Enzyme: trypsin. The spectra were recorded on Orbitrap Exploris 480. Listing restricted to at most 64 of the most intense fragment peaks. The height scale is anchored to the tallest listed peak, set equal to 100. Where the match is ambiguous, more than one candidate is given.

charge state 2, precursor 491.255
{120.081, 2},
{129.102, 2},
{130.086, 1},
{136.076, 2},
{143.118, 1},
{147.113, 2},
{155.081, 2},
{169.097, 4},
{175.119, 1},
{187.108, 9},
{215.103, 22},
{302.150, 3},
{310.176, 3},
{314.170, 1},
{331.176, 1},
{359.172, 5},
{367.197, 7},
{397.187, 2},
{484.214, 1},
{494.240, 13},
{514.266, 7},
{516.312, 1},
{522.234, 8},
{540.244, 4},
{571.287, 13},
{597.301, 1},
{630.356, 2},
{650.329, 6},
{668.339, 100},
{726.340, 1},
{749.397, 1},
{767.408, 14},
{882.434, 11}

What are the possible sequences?
VDVPGFGYK 99%

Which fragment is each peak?
immonium F 120.08
y1-H2O 129.10
y1-NH3 130.09
immonium Y 136.08
y1 147.11
internal PG 155.08
a2 187.11
b2 215.10
internal PGF 302.15
y2 310.18
b3 314.17
internal PGFG 359.17
y3 367.20
y4 514.27
internal PGFGY 522.23
y5 571.29
b6-H2O 597.30
y6 668.34
y7 767.41
y8 882.43